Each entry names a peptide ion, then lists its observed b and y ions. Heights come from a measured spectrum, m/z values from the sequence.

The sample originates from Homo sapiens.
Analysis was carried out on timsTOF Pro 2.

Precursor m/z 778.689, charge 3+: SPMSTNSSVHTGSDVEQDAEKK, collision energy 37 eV
- [275.208, 824] = y2
- [403.165, 50] = b4
- [475.287, 464] = y4
- [504.212, 428] = b5
- [618.255, 410] = b6
- [637.278, 1000] = b13^2
- [705.287, 383] = b7
- [722.339, 559] = y13^2
- [771.873, 739] = y14^2
- [858.905, 369] = y16^2
- [915.927, 757] = y17^2
- [1009.967, 509] = y19^2
- [1028.447, 549] = b10
- [1075.487, 874] = y20^2
- [1094.477, 464] = b21^2
- [1148.543, 176] = y10
- [1186.516, 338] = b12
- [1205.564, 446] = y11
- [1443.671, 216] = y13

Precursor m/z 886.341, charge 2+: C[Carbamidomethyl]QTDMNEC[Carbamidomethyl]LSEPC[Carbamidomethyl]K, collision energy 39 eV
- [289.096, 357] = b2
- [307.143, 946] = y2
- [390.144, 804] = b3
- [404.196, 845] = y3
- [505.171, 428] = b4
- [533.239, 661] = y4
- [620.271, 1000] = y5
- [636.212, 536] = b5
- [733.355, 679] = y6
- [750.255, 542] = b6
- [879.297, 220] = b7
- [893.386, 631] = y7
- [1022.428, 804] = y8
- [1039.328, 714] = b8
- [1136.471, 482] = y9
- [1152.412, 631] = b9
- [1368.486, 536] = b11
- [1382.538, 786] = y11
- [1483.586, 262] = y12

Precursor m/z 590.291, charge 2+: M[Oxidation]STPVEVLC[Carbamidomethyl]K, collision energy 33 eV
- [235.075, 630] = b2
- [307.143, 389] = y2
- [336.122, 547] = b3
- [519.296, 487] = y4
- [648.339, 245] = y5
- [747.407, 381] = y6
- [844.460, 978] = y7
- [945.507, 336] = y8
- [1032.539, 1000] = y9

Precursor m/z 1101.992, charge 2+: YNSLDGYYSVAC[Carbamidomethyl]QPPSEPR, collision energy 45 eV
- [401.214, 462] = y3
- [478.230, 591] = b4
- [593.257, 222] = b5
- [682.352, 552] = y6
- [810.410, 287] = y7
- [813.341, 1000] = b7
- [970.441, 82] = y8
- [976.405, 394] = b8
- [1041.478, 559] = y9
- [1140.547, 477] = y10
- [1162.505, 204] = b10
- [1227.579, 254] = y11

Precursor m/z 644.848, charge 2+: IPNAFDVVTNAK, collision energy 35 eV
- [211.144, 628] = b2
- [543.293, 329] = b5
- [631.377, 554] = y6
- [658.320, 415] = b6
- [746.404, 1000] = y7
- [757.388, 399] = b7
- [856.456, 163] = b8
- [893.473, 333] = y8
- [964.510, 322] = y9
- [1078.553, 310] = y10

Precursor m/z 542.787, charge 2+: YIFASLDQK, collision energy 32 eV
- [275.171, 711] = y2
- [277.155, 346] = b2
- [390.198, 270] = y3
- [424.223, 355] = b3
- [495.260, 302] = b4
- [503.282, 229] = y4
- [582.292, 365] = b5
- [590.314, 768] = y5
- [661.352, 949] = y6
- [808.420, 1000] = y7
- [810.403, 727] = b7
- [921.504, 527] = y8

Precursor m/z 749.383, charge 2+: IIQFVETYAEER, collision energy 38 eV
- [304.162, 333] = y2
- [355.234, 1000] = b3
- [433.204, 412] = y3
- [502.302, 271] = b4
- [504.241, 632] = y4
- [601.371, 447] = b5
- [667.305, 714] = y5
- [730.413, 274] = b6
- [768.352, 443] = y6
- [897.395, 138] = y7
- [996.463, 340] = y8
- [1143.532, 135] = y9
- [1271.590, 192] = y10